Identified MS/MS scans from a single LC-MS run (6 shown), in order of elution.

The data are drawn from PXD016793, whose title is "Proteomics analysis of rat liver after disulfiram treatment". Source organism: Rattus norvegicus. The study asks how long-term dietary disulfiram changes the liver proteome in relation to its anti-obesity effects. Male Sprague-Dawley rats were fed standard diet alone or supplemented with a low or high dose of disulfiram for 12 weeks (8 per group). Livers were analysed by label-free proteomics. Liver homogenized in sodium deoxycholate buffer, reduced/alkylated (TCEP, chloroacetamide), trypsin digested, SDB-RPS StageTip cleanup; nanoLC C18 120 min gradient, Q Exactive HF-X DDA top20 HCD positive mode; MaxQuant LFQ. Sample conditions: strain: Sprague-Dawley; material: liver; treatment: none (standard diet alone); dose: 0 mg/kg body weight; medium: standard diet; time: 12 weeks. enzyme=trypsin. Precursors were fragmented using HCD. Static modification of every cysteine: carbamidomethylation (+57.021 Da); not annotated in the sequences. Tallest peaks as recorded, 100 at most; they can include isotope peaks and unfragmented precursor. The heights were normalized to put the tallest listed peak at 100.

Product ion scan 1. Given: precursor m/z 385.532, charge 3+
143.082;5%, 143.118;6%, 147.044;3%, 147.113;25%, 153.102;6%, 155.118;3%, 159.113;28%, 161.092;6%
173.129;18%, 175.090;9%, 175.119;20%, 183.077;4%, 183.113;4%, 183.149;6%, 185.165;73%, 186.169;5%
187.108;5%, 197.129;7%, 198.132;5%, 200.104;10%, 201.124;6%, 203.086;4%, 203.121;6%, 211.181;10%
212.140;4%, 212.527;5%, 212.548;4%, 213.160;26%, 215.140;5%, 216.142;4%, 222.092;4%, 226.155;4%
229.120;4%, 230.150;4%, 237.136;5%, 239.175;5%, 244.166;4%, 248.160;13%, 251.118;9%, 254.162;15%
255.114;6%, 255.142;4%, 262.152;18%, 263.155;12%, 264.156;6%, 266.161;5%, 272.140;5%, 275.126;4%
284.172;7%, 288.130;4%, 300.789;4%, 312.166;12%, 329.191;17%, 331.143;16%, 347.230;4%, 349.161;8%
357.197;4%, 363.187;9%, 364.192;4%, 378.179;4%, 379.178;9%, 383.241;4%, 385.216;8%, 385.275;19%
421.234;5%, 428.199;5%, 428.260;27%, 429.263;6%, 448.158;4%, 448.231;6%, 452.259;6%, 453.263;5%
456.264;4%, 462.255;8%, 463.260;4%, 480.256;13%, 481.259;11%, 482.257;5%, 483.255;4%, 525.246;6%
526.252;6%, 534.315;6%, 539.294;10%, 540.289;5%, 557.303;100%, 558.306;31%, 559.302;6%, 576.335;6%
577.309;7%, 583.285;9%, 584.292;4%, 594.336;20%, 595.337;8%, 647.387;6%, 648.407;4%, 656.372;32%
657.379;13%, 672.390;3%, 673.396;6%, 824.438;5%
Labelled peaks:
- y1+ +K, 147.113
- y3+ +HV, 383.241
- y5+ +PN, 594.336
- y7+ +MV, 824.438
- b2+ +MA, 203.086
- b3+ +Q, 331.143
- y4-NH3+, 480.256
- y5-NH3+, 577.309
- a2+, 175.090
- y5+ 13C, 595.337
Best match: MAQMVPNHVK
Probability: 90%

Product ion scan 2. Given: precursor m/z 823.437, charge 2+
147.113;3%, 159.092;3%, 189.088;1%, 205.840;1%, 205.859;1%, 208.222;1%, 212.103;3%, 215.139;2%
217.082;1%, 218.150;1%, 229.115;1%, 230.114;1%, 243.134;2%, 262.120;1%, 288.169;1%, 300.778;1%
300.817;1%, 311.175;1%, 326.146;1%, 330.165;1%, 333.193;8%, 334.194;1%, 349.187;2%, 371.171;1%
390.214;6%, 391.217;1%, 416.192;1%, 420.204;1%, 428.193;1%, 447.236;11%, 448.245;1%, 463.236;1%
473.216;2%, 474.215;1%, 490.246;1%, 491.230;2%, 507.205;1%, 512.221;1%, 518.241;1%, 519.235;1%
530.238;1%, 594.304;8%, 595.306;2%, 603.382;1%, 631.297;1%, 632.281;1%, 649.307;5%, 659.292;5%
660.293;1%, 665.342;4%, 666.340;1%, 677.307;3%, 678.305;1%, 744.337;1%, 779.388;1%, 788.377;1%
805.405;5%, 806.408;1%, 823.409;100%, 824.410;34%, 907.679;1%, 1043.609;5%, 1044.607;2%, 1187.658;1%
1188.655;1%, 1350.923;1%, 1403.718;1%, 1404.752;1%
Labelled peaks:
- y1+ +K, 147.113
- y5+, 603.382
- y9+, 1043.609
- y11+ +GS, 1187.658
- y13+ +SE, 1403.718
- b2+ +LE, 243.134
- b3+ +S, 330.165
- a2+, 215.139
- y9+ 13C, 1044.607
- y11+ 13C, 1188.655
Best match: LESEGSPETLTNLKK
Probability: 90%

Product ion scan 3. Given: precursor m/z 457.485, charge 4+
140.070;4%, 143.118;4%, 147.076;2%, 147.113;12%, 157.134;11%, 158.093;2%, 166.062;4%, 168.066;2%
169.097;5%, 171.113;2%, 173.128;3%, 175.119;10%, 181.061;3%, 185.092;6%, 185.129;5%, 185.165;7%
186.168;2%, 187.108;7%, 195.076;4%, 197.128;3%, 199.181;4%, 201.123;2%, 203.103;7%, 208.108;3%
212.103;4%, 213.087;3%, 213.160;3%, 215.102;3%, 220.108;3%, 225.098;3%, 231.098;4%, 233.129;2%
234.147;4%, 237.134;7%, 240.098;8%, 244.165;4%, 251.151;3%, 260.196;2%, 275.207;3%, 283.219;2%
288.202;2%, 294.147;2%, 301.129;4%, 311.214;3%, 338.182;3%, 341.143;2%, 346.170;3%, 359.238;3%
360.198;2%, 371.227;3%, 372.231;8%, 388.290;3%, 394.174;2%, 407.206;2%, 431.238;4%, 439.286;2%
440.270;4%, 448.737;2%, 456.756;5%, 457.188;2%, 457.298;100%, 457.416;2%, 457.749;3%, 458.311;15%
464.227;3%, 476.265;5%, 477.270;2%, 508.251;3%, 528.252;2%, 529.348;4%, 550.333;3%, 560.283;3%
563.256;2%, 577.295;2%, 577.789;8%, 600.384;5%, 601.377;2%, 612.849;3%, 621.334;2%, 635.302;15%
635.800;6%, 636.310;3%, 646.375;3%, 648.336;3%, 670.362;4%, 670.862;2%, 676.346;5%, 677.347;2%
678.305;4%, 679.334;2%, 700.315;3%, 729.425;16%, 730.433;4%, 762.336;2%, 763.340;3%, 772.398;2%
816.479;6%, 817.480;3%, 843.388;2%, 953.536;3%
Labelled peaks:
- y1+ +K, 147.113
- y2+ +K, 275.207
- y3+ +L, 388.290
- y5+ +EE, 646.375
- y7+ +GI, 816.479
- y8+ +H, 953.536
- y11++ +SAL, 612.849
- y12++ +D, 670.362
- y6-H2O++, 371.227
- b2-H2O+, 240.098
- b3-H2O+, 341.143
- y12++ 13C, 670.862
- y7+ 13C, 817.480
Best match: EQTEDSALHGIEELKK
Probability: 90%

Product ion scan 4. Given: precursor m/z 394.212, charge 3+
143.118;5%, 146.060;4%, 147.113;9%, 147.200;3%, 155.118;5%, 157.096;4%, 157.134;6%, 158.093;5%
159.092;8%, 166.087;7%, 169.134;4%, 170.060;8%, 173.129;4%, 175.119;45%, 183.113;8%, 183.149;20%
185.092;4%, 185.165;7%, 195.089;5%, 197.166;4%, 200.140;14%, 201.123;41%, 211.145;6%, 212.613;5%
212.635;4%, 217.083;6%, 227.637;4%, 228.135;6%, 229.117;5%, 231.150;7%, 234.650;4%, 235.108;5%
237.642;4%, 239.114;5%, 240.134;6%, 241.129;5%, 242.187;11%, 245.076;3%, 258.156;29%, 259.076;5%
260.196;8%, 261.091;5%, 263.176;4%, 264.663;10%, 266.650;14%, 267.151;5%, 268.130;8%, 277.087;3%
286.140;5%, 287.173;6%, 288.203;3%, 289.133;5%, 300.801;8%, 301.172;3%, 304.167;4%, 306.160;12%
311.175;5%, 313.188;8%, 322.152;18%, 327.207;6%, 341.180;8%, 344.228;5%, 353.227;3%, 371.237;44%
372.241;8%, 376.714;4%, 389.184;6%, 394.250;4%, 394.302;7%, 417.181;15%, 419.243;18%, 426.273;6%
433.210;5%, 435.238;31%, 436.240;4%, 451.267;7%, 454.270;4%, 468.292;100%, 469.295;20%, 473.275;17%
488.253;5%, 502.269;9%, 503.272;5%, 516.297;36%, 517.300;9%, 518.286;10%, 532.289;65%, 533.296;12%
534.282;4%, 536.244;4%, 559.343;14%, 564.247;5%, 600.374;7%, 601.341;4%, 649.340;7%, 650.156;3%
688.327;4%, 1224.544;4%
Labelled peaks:
- y1+ +R, 175.119
- y2+ +M[Oxidation], 322.152
- y3+ +L, 435.238
- y4+ +P, 532.289
- y4++, 266.650
- b2+ +LK, 242.187
- b4+ +EM, 502.269
- b5+ +F, 649.340
- y1-NH3+, 158.093
- y2-CH4SO+, 258.156
- y4-CH4SO+, 468.292
- y4-CH4SO++, 234.650
- int. KEM, 389.184
- y4++ 13C, 267.151
- y3+ 13C, 436.240
- y4-CH4SO+ 13C, 469.295
- b4+ 13C, 503.272
- y4+ 13C, 533.296
Best match: LKEMFPLM[Oxidation]R
Probability: 95%

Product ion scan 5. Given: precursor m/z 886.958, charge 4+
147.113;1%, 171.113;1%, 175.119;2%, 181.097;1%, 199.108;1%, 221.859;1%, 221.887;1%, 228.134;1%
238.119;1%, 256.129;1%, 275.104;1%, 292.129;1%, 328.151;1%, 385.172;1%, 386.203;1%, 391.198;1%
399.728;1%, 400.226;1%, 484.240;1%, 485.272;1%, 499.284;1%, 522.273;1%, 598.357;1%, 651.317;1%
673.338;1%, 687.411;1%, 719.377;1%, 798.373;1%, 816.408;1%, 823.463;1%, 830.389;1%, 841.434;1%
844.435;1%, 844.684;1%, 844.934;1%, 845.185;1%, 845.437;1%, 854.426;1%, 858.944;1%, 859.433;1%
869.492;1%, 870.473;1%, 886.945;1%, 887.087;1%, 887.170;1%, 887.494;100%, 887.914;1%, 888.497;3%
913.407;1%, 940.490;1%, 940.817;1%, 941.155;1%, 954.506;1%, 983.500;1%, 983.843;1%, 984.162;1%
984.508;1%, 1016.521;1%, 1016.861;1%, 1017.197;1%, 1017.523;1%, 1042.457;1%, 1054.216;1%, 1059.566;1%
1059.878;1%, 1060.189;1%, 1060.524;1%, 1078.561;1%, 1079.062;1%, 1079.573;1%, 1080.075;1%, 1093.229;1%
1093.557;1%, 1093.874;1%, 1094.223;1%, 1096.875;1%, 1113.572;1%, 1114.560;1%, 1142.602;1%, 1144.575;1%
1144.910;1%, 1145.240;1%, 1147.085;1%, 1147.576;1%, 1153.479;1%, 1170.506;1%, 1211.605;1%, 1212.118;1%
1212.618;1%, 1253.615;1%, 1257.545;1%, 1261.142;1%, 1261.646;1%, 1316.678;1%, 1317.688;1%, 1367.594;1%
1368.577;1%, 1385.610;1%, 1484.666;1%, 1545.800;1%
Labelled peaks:
- y1+ +K, 147.113
- y6+, 687.411
- y10+, 1142.602
- y12+ +SS, 1316.678
- y21++, 1078.561
- y21+++, 719.377
- y22++ +H, 1147.085
- y23++ +E, 1211.605
- y24++ +V, 1261.142
- y25++ +L, 1317.688
- y27+++ +NA, 940.490
- y28+++ +E, 983.500
- y29+++ +V, 1016.521
- y31+++ +TE, 1093.229
- y32++++ +P, 844.435
- y33+++ +G, 1144.575
- b2+ +IG, 171.113
- y32++++ 13C, 844.684
- y32++++ 13C2, 844.934
- y32++++ 13C3, 845.185
- y27+++ 13C, 940.817
- y27+++ 13C2, 941.155
- y28+++ 13C, 983.843
- y29+++ 13C, 1016.861
- y29+++ 13C2, 1017.197
- y29+++ 13C3, 1017.523
- y21++ 13C, 1079.062
- y21++ 13C2, 1079.573
- y21++ 13C3, 1080.075
- y31+++ 13C, 1093.557
- y33+++ 13C, 1144.910
- y33+++ 13C2, 1145.240
- y24++ 13C, 1261.646
Best match: IGPTEVENALVEHPAVSESAVVSSPDKDRGEVVK
Probability: 90%

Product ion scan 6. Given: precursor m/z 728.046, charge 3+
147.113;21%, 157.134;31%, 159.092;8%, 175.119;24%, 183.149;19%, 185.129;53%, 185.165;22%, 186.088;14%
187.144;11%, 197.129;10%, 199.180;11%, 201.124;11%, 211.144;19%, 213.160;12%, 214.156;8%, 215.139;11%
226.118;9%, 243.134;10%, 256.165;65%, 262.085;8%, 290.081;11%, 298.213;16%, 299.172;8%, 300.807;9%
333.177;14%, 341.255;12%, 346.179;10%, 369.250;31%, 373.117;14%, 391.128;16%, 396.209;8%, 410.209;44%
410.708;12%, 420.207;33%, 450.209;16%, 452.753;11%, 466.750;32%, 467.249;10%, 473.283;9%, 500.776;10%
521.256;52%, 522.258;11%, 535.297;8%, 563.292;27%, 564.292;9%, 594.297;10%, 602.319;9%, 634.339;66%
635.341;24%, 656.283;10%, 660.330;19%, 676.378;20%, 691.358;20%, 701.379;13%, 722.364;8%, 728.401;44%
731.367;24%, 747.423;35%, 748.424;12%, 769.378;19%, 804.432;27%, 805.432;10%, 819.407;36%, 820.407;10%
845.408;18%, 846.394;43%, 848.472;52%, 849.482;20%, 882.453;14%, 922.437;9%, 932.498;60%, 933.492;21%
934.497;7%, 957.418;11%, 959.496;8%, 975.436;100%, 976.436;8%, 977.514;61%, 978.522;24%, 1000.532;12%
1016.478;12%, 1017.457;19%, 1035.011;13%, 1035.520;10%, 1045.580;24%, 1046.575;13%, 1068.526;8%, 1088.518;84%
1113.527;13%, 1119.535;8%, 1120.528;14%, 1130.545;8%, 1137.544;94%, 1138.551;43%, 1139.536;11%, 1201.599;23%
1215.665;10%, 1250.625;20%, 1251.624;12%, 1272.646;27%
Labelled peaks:
- y1+ +K, 147.113
- y3+ +GE, 333.177
- y4+ +S, 420.207
- y5+ +T, 521.256
- y6+ +L, 634.339
- y7+ +I, 747.423
- y8+ +T, 848.472
- y9+ +E, 977.514
- y10+ +C, 1137.544
- y11+ +I, 1250.625
- y18++, 1035.011
- b2+ +IP, 211.144
- b5+ +QSH, 563.292
- b6+ +I, 676.378
- b7+ +Q, 804.432
- b8+ +Q, 932.498
- b8++, 466.750
- b9+ +I, 1045.580
- y9-H2O+, 959.496
- y10-H2O+, 1119.535
- y10-NH3+, 1120.528
- b10-H2O++, 594.297
- a2+, 183.149
- a5+, 535.297
- prec-NH3+++, 722.364
- int. CET-H2O, 373.117
- int. CET, 391.128
- int. PQSH, 450.209
- b8++ 13C, 467.249
- y5+ 13C, 522.258
- b5+ 13C, 564.292
- y6+ 13C, 635.341
- y7+ 13C, 748.424
- b7+ 13C, 805.432
- y8+ 13C, 849.482
- y9+ 13C, 978.522
- y18++ 13C, 1035.520
- b9+ 13C, 1046.575
- y10+ 13C, 1138.551
- y11+ 13C, 1251.624
Best match: IPQSHIQQICETILTSGEK
Probability: 99%
Further peaks fit a co-eluting peptide: ALALLEDEEQAVR (2+, m/z 728.89): y1+ 175.119, b2+ 185.129, b3+ 256.165, b4+ 369.250, y4+ 473.283, y6+ 731.367, y7+ 846.394, y8+ 975.436, y9+ 1088.518, y10+ 1201.599, y11+ 1272.646